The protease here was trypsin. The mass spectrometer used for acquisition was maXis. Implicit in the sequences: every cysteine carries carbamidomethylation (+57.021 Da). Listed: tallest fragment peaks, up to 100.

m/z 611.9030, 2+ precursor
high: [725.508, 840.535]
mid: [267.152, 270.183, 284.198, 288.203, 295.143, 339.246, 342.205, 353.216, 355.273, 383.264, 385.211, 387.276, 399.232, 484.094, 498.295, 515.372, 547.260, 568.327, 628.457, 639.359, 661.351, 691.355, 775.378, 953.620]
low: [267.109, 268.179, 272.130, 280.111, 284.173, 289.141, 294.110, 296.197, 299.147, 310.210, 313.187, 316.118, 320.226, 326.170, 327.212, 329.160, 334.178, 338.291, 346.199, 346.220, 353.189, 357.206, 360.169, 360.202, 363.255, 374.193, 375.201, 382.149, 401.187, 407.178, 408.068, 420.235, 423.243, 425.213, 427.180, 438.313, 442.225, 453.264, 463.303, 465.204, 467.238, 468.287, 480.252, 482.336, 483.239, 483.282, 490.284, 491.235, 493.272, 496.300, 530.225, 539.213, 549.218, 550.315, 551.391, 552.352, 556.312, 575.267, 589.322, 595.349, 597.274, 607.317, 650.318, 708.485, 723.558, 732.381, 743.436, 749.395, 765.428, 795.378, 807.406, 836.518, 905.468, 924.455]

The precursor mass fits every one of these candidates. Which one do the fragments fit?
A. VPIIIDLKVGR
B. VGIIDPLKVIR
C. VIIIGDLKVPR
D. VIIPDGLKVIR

B (VGIIDPLKVIR). Matched b and y ion counts: 1 for A, 13 for B, 0 for C and 6 for D.

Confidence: almost certain
Matched peaks: 270.18 b3, 284.20 int GII, 288.20 y2, 326.17 int IDP, 342.21 int IID, 355.27 a4, 363.26 y6(2+), 383.26 b4, 387.28 y3, 438.31 int PLKV, 498.30 b5, 515.37 y4, 551.39 int PLKVI, 595.35 b6, 628.46 y5, 708.49 y6-NH3, 725.51 y6, 836.52 b8, 840.54 y7, 953.62 y8